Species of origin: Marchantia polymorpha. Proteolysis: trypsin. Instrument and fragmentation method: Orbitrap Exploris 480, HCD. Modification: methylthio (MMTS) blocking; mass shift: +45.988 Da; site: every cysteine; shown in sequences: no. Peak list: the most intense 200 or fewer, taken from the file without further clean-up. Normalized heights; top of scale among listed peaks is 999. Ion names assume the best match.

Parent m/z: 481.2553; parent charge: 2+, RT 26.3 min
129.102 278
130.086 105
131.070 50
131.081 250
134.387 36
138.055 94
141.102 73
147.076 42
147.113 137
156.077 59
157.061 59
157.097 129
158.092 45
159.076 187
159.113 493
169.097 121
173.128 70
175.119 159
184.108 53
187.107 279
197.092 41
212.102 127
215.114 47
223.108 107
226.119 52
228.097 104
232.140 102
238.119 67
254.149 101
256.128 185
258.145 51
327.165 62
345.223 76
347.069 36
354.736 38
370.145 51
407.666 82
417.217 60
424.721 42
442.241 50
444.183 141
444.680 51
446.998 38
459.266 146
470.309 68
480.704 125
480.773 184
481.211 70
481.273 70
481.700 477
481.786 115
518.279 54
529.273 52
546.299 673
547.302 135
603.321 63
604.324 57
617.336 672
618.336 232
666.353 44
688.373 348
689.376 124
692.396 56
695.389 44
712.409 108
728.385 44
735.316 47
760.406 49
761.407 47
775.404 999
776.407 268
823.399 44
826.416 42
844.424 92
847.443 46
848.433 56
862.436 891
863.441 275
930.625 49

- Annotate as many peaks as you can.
  175.119 y1 +R, 232.140 y2 +G, 345.223 y3 +L, 459.266 y4 +N, 546.299 y5 +S, 617.336 y6 +A, 688.373 y7 +A, 775.404 y8 +S, 862.436 y9 +S, 187.107 b2 +VS, 158.092 y1-NH3, 215.114 y2-NH3, 442.241 y4-NH3, 529.273 y5-NH3, 844.424 y9-H2O, 169.097 b2-H2O, 256.128 b3-H2O, 327.165 b4-H2O, 159.113 a2, 131.081 int. SA-CO, 159.076 int. SA, 547.302 y5 isotope, 618.336 y6 isotope, 689.376 y7 isotope, 776.407 y8 isotope, 863.441 y9 isotope

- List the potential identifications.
  VSSAASNLGR (99%)